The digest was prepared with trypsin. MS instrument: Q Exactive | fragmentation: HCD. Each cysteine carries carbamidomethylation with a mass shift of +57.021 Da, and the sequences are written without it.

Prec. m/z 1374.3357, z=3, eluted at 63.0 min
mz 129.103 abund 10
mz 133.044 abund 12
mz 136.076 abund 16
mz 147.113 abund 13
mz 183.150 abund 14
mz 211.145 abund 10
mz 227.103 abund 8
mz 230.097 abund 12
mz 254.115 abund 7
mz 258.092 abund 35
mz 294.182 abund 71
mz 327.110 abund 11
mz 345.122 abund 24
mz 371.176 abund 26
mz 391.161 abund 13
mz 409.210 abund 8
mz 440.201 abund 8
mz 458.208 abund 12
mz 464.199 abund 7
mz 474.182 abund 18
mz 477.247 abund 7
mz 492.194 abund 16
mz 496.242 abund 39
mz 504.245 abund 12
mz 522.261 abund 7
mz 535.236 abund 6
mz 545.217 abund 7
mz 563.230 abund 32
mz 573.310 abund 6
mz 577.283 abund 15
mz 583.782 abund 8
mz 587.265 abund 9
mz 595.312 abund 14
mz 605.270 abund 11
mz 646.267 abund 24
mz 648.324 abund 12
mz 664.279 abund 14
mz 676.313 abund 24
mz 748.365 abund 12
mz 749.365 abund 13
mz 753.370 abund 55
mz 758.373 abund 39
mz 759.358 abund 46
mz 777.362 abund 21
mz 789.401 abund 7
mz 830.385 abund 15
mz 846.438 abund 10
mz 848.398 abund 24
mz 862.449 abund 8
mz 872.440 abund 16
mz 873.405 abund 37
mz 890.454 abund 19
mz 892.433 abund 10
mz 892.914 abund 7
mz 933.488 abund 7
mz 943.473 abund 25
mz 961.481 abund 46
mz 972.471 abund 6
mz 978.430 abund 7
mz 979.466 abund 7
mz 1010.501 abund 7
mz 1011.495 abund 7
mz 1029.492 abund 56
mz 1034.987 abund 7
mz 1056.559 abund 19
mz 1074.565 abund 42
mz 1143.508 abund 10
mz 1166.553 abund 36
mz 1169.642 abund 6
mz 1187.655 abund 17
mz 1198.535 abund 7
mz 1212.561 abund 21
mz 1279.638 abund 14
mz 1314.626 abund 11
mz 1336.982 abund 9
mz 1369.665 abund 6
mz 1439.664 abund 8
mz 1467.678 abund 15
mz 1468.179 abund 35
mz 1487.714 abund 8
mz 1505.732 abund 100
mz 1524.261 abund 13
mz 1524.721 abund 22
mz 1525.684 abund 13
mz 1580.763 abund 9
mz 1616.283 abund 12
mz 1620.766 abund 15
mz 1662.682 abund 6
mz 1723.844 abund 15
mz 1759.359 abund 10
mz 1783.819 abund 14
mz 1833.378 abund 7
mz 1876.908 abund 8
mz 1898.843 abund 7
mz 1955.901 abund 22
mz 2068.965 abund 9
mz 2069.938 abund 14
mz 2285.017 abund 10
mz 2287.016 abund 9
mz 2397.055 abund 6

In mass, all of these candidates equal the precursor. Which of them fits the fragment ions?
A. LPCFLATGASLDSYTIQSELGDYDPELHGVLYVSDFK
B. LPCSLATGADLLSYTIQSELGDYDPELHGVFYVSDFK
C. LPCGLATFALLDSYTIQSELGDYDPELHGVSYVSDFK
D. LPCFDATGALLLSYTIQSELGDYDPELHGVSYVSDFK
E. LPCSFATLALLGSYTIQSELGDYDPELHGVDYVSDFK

Answer: E, LPCSFATLALLGSYTIQSELGDYDPELHGVDYVSDFK. Tally of matched b and y ions: 9 for A, 10 for B, 9 for C, 9 for D and 34 for E.

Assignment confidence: high, 99%
Annotation: y1-H2O (129.103) | imm C(cam) (133.044) | imm Y (136.076) | y1 (147.113) | a2 (183.150) | b2 (211.145) | internal-PE (227.103) | internal-PC-CO (230.097) | internal-PC (258.092) | y2 (294.182) | internal-PCS-H2O (327.110) | internal-PCS (345.122) | b3 (371.176) | y3 (409.210) | b4-H2O (440.201) | b4 (458.208) | internal-PELH (477.247) | internal-PCSF (492.194) | y4 (496.242) | internal-PCSFA (563.230) | a5 (577.283) | y10^2 (583.782) | b5-H2O (587.265) | y5 (595.312) | b5 (605.270) | a6 (648.324) | internal-PCSFAT (664.279) | b6 (676.313) | a7 (749.365) | y13^2 (753.370) | y6 (758.373) | b7-H2O (759.358) | b7 (777.362) | a8 (862.449) | b8-H2O (872.440) | y7 (873.405) | b8 (890.454) | a9 (933.488) | b9-H2O (943.473) | b9 (961.481) | y8 (972.471) | y17^2 (978.430) | y9-H2O (1011.495) | y9 (1029.492) | y18^2 (1034.987) | b10-H2O (1056.559) | b10 (1074.565) | y10 (1166.553) | b11-H2O (1169.642) | b11 (1187.655) | y21-NH3^2 (1198.535) | y11 (1279.638) | y26^2 (1467.678) | y26^2+i (1468.179) | y13-H2O (1487.714) | y13 (1505.732) | y28^2 (1580.763) | y29^2 (1616.283) | y14 (1620.766) | y15 (1783.819) | y16 (1898.843) | y18 (2068.965) | y20 (2285.017)